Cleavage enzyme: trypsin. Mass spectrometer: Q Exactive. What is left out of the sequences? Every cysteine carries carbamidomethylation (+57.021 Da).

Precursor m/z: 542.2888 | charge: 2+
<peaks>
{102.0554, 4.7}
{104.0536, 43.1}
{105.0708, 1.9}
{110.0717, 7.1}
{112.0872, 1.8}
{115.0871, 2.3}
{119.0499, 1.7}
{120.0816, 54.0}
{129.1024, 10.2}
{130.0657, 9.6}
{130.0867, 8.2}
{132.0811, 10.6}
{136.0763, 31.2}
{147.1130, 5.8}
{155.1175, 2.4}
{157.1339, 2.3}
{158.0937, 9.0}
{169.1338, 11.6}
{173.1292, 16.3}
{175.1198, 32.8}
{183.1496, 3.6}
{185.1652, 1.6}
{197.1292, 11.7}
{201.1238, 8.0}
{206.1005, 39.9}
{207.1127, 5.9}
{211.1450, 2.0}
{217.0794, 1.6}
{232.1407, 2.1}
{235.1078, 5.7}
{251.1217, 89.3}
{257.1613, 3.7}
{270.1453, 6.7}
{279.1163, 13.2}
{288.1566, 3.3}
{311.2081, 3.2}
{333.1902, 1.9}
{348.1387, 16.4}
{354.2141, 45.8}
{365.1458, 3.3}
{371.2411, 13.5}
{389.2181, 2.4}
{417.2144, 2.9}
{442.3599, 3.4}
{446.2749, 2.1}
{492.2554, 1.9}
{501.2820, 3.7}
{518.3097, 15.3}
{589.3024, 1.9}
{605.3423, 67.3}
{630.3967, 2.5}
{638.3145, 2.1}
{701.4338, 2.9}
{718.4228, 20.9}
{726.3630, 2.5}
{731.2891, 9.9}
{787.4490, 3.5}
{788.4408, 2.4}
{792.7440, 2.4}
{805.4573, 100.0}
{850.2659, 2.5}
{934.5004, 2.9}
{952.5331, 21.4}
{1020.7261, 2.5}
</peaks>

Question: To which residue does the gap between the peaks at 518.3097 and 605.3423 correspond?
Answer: The interval measures 87.0326 and matches serine (S), residue mass 87.0320.

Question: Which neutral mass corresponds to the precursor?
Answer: Taking the proton mass 1.00728 off the m/z and then multiplying by 2 gives 1082.563 Da.

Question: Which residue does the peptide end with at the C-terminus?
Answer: R = arginine.

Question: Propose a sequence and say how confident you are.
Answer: {"MFSISFPVR": "confident"}

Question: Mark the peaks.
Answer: imm(M) (104.0536), imm(R-NH3) (112.0872), imm(F) (120.0816), y(1)-NH3 (158.0937), int PV-CO (169.1338), int SI-CO (173.1292), y(1) (175.1198), int PV (197.1292), int SI (201.1238), int FS-CO (207.1127), int FS (235.1078), a(2) (251.1217), y(2)-NH3 (257.1613), int SIS-H2O (270.1453), b(2) (279.1163), int SIS (288.1566), b(3)-H2O (348.1387), y(3)-NH3 (354.2141), y(3) (371.2411), y(4)-NH3 (501.2820), y(4) (518.3097), y(5) (605.3423), y(6) (718.4228), y(7)-H2O (787.4490), y(7)-NH3 (788.4408), y(7) (805.4573), y(8) (952.5331)

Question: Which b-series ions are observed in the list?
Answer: b2.

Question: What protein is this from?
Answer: Acyl-CoA thioester hydrolase, YbgC/YbaW family (FUT82_00995, A0A0B7H1H2, Treponema phagedenis), residues 1 to 9.

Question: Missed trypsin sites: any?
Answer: It has none.